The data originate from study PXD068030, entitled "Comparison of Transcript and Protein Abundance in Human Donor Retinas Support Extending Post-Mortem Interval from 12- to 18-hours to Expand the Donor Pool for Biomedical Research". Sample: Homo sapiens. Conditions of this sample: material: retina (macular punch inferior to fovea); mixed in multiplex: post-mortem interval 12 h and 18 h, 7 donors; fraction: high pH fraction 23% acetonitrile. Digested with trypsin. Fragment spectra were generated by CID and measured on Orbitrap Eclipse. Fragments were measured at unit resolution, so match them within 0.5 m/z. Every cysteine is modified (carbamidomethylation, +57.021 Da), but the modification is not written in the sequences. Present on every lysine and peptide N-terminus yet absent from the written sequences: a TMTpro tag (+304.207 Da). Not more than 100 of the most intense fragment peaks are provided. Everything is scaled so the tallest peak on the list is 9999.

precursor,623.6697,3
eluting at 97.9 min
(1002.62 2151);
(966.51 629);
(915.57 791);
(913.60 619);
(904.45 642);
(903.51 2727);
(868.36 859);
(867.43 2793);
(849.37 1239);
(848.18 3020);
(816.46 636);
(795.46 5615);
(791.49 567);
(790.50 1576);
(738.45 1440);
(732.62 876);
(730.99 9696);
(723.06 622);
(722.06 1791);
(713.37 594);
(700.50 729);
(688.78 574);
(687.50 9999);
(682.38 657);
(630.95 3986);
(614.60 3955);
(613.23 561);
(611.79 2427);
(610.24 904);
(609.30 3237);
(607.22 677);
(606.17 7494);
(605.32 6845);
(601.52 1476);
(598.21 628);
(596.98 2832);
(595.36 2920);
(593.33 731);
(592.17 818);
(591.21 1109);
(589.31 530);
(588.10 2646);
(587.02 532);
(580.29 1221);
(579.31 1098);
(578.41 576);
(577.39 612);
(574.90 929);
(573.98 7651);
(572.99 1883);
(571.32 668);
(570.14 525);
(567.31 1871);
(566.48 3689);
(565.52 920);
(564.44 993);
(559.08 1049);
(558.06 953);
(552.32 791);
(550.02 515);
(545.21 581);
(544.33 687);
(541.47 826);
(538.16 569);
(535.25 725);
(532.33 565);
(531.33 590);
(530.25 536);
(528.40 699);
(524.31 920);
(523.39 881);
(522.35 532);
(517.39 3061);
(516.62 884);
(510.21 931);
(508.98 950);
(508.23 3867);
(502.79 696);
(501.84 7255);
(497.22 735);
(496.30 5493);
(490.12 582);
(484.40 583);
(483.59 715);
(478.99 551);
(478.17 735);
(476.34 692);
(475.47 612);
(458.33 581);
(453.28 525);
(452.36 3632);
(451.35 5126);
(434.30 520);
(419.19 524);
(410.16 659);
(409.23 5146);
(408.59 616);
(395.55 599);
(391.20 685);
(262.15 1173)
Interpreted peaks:
262.15: y2
409.23: y3
496.30: y4
609.30: y5
738.45: y6
867.43: y7
434.30: y7++
966.51: y8
790.50: b4
903.51: b5
1002.62: b6
501.84: b6++
566.48: b7++
630.95: b8++
687.50: b9++
730.99: b10++
848.18: b12++
391.20: y3-H2O
528.40: b2-H2O
722.06: b10-H2O++
795.46: b11-H2O++
410.16: y3 13C
497.22: y4 13C
610.24: y5 13C
791.49: b4 13C
868.36: y7 13C
904.45: b5 13C
Proposed peptide: QLEDLVEELSFSR
Confidence in the match: 99%
Error: +1.1 ppm
Bonds covered: 9 of 12
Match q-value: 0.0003
Source protein: A-kinase anchor protein 9 (AKAP9, Q99996)
Protein's organism: Homo sapiens
Residues the ladder does not order: Q1-D4